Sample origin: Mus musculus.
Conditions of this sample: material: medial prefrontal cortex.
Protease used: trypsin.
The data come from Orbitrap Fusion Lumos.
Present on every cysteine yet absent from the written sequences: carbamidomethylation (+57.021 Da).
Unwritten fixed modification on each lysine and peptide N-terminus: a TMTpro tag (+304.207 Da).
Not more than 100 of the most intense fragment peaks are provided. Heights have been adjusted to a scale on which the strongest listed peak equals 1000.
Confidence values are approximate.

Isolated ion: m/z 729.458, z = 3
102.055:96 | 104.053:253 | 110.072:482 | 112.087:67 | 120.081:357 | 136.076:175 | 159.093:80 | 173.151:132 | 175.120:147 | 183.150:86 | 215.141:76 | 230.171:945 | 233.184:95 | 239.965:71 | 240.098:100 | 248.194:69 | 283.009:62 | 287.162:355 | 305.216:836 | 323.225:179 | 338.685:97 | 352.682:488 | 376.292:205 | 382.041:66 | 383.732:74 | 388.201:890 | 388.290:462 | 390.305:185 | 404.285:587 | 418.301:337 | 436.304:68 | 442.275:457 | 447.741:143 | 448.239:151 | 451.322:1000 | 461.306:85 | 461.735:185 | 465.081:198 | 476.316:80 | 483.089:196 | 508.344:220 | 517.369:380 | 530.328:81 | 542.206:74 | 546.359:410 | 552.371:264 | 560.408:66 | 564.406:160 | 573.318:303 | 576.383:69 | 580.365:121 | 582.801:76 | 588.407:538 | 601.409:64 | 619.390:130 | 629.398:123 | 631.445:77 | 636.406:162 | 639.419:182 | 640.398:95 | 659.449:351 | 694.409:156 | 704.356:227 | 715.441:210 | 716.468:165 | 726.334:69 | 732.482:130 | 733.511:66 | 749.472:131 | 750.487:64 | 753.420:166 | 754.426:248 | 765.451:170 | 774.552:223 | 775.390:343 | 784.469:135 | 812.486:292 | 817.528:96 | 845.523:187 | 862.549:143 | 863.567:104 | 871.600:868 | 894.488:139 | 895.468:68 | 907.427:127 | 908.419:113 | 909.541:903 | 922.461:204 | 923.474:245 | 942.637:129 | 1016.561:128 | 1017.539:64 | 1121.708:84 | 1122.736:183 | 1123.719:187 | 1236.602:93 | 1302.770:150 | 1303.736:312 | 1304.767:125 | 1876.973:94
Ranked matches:
1. IQLWKPPYTK (prob. 99%)
Elemental formula: C87[13C]21H171N17[15N]6O23; Theoretical neutral mass: 2185.3445 Da; Explained intensity: 26%; Bond coverage: 9 of 9; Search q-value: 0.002
Peak labels: immonium Y = 136.076, immonium W = 159.093, cleaved tag = 305.216, a1 = 390.305, b1 = 418.301, y1 = 451.322, b2 = 546.359, y2 = 552.371, a3 = 631.445, b5²⁺ = 639.419, b3 = 659.449, y3 = 715.441, int(LWK) = 732.482, y4 = 812.486, a4 = 817.528, b4 = 845.523, y5 = 909.541
Likely co-fragmented peptide: HMMAFIEQEANEK/3 at m/z 729.38, with b2 = 573.318, y2 = 580.365, y3 = 694.409, b3 = 704.356, y4 = 765.451, y5 = 894.488, b5 = 922.461